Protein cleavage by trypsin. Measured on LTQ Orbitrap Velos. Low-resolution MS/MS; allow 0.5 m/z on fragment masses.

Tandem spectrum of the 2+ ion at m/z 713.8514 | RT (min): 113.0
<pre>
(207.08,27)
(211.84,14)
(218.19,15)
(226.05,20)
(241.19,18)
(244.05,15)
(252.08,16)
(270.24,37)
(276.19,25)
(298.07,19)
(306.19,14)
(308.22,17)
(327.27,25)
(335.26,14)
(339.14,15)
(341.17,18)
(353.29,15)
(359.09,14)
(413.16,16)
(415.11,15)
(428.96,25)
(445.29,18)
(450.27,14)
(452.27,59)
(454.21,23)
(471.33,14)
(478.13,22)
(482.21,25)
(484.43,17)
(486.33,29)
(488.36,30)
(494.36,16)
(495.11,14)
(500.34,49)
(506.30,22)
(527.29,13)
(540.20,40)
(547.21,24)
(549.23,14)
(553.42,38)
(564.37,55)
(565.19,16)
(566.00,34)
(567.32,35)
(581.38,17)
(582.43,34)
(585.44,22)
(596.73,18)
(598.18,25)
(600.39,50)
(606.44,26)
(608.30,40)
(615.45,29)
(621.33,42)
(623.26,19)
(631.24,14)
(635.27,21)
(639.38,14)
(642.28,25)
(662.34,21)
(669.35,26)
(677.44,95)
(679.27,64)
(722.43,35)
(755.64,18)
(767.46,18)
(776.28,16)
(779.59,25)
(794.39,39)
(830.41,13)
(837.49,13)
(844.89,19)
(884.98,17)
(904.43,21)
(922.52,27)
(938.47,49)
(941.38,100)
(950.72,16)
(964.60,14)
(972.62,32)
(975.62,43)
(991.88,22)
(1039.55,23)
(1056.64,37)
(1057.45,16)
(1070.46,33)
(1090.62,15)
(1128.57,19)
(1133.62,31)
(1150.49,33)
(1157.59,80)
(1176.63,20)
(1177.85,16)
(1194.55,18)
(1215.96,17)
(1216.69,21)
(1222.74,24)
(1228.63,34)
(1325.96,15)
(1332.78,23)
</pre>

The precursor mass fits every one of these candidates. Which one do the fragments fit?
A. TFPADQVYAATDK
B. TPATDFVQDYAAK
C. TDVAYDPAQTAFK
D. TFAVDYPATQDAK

B (TPATDFVQDYAAK).

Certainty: secure, 99%
Annotated peaks: 218.19 [y2], 252.08 [b3-H2O], 270.24 [b3], 353.29 [b4-H2O], 452.27 [y4], 471.33 [y8++], 486.33 [b5], 567.32 [y5], 794.39 [y7], 941.38 [y8], 975.62 [b9], 1039.55 [y9-NH3], 1056.64 [y9], 1057.45 [y9 iso1], 1157.59 [y10], 1228.63 [y11]